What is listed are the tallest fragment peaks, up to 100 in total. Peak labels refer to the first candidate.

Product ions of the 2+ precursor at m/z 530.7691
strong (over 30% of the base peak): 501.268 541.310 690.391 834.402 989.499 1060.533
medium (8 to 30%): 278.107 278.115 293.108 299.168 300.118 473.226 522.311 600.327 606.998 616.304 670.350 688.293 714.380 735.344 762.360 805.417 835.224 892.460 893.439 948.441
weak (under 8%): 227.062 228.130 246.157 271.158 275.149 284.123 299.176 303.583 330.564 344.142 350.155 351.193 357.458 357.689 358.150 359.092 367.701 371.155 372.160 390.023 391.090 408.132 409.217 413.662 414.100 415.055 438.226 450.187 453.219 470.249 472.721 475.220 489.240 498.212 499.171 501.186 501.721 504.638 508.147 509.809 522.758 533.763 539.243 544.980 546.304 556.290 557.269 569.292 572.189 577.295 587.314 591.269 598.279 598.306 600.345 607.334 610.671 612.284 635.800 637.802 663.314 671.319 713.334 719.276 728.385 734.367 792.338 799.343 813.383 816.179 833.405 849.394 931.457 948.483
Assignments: 246.16 (y2), 409.22 (y3), 690.39 (y6), 805.42 (y7), 892.46 (y8), 989.50 (y9), 371.16 (b4), 539.24 (b6), 1060.53 (p), 284.12 (DPA internal), 300.12 (PSD internal)
Best match: APSDPALYAR
Conf.: 0.99
Mods: none; Precursor mass error: -10.6 ppm; Matched intensity: 30%; Backbone bonds with an ion: 7 of 9; Organism: Caulobacter vibrioides; Order taken from the database: P5-A6, A9-R10

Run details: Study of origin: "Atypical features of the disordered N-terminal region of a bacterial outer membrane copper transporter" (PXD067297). This one is from Caulobacter vibrioides NA1000. The sample: strain: NA1000; medium: PYE. Proteins were cut into peptides with trypsin. The instrument used was timsTOF Pro.